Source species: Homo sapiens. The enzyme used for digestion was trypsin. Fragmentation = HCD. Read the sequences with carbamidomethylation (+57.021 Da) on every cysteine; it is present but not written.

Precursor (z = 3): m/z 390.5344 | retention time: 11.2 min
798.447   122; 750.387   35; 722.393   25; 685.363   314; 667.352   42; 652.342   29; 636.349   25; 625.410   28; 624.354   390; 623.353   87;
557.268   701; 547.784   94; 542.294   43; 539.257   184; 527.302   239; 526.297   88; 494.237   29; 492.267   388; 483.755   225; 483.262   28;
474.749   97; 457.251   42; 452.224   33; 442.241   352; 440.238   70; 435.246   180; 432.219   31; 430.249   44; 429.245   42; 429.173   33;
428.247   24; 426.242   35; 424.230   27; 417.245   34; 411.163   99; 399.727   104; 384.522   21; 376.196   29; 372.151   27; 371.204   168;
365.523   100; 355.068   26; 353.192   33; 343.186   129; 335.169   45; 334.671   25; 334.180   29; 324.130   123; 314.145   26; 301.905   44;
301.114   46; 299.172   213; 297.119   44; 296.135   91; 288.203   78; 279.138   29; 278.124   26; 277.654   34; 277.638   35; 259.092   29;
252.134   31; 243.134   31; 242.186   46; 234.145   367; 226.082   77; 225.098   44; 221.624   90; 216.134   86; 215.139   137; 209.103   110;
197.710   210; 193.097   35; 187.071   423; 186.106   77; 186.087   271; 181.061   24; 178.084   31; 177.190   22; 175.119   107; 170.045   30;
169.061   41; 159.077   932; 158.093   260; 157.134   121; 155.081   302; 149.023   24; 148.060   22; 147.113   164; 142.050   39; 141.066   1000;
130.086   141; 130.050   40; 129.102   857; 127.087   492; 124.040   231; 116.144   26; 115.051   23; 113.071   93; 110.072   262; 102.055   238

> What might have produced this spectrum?
GENALKDAHSK
Estimated probability: 99%

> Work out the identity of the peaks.
102.055 [immonium E], 110.072 [immonium H], 129.102 [y1-H2O], 130.086 [y1-NH3], 147.113 [y1], 158.093 [internal NA-CO], 159.077 [a2], 169.061 [b2-H2O], 186.087 [internal NA], 186.106 [y3^2+], 187.071 [b2], 209.103 [internal AH], 216.134 [y2-H2O], 221.624 [y4^2+], 225.098 [internal HS], 234.145 [y2], 242.186 [internal LK], 278.124 [internal AHS-H2O], 279.138 [y5^2+], 296.135 [internal AHS], 299.172 [internal NAL], 301.114 [b3], 324.130 [internal DAH], 334.180 [y6-H2O^2+], 334.671 [y6-NH3^2+], 343.186 [y6^2+], 353.192 [y3-H2O], 371.204 [y3], 372.151 [b4], 399.727 [y7^2+], 411.163 [internal DAHS], 424.230 [y4-H2O], 426.242 [y8-H2O^2+], 428.247 [internal ALKD], 435.246 [y8^2+], 442.241 [y4], 452.224 [internal KDAH], 483.262 [y9-H2O^2+], 483.755 [y9-NH3^2+], 492.267 [y9^2+], 539.257 [y5-H2O], 547.784 [y10-H2O^2+], 557.268 [y5], 667.352 [y6-H2O], 685.363 [y6], 798.447 [y7]

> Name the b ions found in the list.
b2, b3 and b4.

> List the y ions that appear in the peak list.
y1, y2, y3, y4, y5, y6, y7, y8 and y9.